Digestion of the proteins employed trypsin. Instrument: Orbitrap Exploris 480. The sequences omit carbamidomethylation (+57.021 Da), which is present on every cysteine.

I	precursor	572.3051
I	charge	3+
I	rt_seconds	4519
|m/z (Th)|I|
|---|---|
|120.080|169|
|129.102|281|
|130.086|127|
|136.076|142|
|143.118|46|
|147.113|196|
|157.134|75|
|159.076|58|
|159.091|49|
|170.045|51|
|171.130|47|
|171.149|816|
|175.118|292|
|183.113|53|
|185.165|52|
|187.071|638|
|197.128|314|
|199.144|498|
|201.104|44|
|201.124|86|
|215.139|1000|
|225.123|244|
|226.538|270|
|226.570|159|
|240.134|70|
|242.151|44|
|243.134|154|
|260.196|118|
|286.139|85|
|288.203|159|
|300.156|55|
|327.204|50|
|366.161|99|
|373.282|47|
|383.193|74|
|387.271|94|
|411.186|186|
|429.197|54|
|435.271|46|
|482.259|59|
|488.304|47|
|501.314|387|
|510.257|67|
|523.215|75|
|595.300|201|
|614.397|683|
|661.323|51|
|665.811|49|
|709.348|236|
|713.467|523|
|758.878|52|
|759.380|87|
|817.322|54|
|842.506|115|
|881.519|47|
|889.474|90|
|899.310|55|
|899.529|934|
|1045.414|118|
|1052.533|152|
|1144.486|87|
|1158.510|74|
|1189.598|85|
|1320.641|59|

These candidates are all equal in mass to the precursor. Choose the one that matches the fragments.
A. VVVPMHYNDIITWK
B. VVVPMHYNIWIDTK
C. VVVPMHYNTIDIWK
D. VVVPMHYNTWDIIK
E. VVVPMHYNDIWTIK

D, VVVPMHYNTWDIIK.

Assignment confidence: 99%
Peaks accounted for: 129.102 is y1-H2O, 130.086 is y1-NH3, 136.076 is Imm-Y, 147.113 is y1, 159.091 is Imm-W, 171.149 is a2, 199.144 is b2, 260.196 is y2, 366.161 is int PMH, 373.282 is y3, 488.304 is y4, 595.300 is y9^2, 709.348 is y11^2, 758.878 is y12^2, 759.380 is y12^2 isotope, 889.474 is y7, 1052.533 is y8, 1189.598 is y9, 1320.641 is y10
Probable second peptide in the scan: ELGEVLNVIR/2 at m/z 571.33, with 175.118 is y1, 243.134 is b2, 288.203 is y2, 300.156 is b3, 387.271 is y3, 429.197 is b4, 501.314 is y4, 614.397 is y5, 713.467 is y6, 842.506 is y7, 899.529 is y8